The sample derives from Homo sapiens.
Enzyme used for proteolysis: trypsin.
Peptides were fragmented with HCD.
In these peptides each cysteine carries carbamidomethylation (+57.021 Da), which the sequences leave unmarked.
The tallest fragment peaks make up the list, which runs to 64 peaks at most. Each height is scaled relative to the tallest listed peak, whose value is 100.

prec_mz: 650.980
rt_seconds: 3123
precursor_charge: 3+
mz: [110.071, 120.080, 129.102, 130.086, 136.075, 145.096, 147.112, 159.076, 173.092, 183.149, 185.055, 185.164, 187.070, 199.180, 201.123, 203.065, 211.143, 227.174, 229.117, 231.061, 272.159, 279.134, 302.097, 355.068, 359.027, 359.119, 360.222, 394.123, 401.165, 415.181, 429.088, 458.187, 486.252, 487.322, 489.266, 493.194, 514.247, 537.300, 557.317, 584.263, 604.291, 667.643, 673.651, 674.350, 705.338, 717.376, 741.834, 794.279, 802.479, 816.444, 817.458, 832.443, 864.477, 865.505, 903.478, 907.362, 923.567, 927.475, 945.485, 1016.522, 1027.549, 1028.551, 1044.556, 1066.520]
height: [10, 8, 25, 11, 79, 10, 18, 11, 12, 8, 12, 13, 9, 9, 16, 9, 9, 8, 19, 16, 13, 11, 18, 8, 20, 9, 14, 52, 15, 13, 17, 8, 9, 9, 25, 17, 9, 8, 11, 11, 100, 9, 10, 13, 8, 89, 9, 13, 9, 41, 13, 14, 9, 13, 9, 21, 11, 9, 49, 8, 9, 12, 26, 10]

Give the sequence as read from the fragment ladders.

Precursor m/z 650.980 at 3+ works out to 1949.918 Da neutral mass.

The y series is read from the C-terminus and starts from water plus a proton (19.018):
y1 147.112: +128.094 = K
y3 360.222: +213.110 = a gap (could be G + R, or N + V, in either order)
y4 489.266: +129.044 = E
y5 604.291: +115.025 = a mass that would fit D
y6 717.376: +113.085 = L/I
y7 816.444: +99.068 = V
y8 945.485: +129.041 = E
y9 1044.556: +99.071 = V
From: last y ion; to: whole peptide (MH+); difference: 906.37 = an unread stretch

In the b series, reading runs from the N-terminus and begins at a proton (1.007):
b2 231.061: +230.054 = a mass that would fit D + D
b3 394.123: +163.062 = Y
b4 493.194: +99.071 = V
b? 794.279: +301.085 = an unread stretch
b? 907.362: +113.083 = L/I

The steps fix (230.054 Da)YV(301.085 Da)LVEVL(115.025 Da)E(213.110 Da)K, where a mass stands for residues that they leave open. Read L as L or I.

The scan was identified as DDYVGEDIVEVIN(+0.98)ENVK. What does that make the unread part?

230.054: DD, 230.054 by calculation
301.085: GED, 301.091 by calculation
115.025: N(+0.98), 115.027 by calculation
213.110: NV, 213.111 by calculation
Peptide mass: 1949.911 Da (calculated).

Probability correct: 99%
Fragment annotation: 147.112 y1; 360.222 y3; 489.266 y4; 604.291 y5; 717.376 y6; 816.444 y7; 945.485 y8; 1044.556 y9; 231.061 b2; 394.123 b3; 493.194 b4; 794.279 b7; 907.362 b8; 129.102 y1-H2O; 130.086 y1-NH3; 927.475 y8-H2O; 203.065 a2; 159.076 int GE-CO; 187.070 int GE; 201.123 int DI-CO; 229.117 int DI; 302.097 int GED; 359.119 int N(+0.98)EN; 401.165 int VGED; 415.181 int GEDI; 458.187 int N(+0.98)ENV; 136.075 imm Y